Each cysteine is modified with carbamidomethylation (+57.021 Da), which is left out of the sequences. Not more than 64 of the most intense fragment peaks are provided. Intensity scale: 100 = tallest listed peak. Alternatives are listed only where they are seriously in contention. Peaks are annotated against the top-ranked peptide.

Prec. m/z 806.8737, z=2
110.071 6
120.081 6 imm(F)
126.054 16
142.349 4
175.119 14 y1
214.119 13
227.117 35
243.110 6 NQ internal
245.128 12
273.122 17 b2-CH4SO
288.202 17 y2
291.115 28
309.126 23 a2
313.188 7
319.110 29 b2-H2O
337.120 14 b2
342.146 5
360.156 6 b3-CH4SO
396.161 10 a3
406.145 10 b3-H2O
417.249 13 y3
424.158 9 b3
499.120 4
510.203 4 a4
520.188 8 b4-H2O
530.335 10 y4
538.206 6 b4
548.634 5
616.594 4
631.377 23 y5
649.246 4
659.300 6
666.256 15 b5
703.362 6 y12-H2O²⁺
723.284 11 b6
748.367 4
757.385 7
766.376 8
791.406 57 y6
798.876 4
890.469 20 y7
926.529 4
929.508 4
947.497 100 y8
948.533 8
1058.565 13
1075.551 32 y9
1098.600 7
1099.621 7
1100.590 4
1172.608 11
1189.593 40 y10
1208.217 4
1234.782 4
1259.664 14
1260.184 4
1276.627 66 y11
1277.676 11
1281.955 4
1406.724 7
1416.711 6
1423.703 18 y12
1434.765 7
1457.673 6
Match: [Acetyl]-M[Oxidation]FSNQGVCTLEIR
Est. probability: 99%
Monoisotopic mass: 1611.7385 Da | Mass error: -3.5 ppm | Intensity explained: 66% | Cleavages seen: 12 of 12 | Precursor neutral mass: 1611.733 Da | Order not shown by the fragments: none

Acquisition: Sample: Homo sapiens. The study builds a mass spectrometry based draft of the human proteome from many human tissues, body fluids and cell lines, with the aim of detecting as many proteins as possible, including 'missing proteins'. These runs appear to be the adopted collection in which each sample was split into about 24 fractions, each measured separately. Digestion enzyme: trypsin. Peptide fragmentation: HCD.